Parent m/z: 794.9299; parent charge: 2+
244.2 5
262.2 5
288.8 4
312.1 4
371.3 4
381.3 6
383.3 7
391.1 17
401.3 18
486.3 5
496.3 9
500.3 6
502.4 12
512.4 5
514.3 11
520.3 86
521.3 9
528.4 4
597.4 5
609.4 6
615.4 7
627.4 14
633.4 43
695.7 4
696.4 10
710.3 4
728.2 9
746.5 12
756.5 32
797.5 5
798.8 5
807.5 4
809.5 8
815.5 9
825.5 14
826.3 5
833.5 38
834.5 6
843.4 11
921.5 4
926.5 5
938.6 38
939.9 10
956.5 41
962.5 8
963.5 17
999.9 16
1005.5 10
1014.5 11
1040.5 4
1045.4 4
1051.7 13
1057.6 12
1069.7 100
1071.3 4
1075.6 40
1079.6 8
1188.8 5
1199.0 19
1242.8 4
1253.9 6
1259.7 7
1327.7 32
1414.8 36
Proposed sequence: DTIAILESLLEESR
Estimated probability: 0.99
Modified residues: none | Chemical formula: C68H117N17O26 | Explained intensity: 77% | Protein: Phosphomannomutase (CGC20_28920, A0A3S7XAQ9) | Residues: 234-247 | Species: Leishmania donovani
Peak annotations: 244.2 y2-H2O; 262.2 y2; 312.1 b3-H2O; 383.3 b4-H2O; 391.1 y3; 401.3 b4; 486.3 a5; 496.3 b5-H2O; 514.3 b5; 520.3 y4; 521.3 y4 13C; 609.4 b6-H2O; 615.4 y5-H2O; 627.4 b6; 633.4 y5; 746.5 y6; 756.5 b7; 815.5 y7-H2O or a8; 825.5 b8-H2O; 826.3 b8-H2O 13C; 833.5 y7; 834.5 y7 13C; 843.4 b8; 938.6 b9-H2O; 956.5 b9; 962.5 y8; 1051.7 b10-H2O; 1057.6 y9-H2O; 1069.7 b10; 1075.6 y9; 1188.8 y10; 1242.8 y11-NH3; 1259.7 y11; 1327.7 b12; 1414.8 b13

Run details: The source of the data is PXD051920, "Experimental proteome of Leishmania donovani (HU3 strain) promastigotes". Sample organism: Leishmania donovani. Sample details: strain: HU3; material: promastigote cells; time: mid-logarithmic growth phase; medium: RPMI with 10% fetal bovine serum and hemin. Cleaved with trypsin. Instrument for these spectra: LTQ Orbitrap Velos. Fragments were measured at unit resolution, so match them within 0.5 m/z.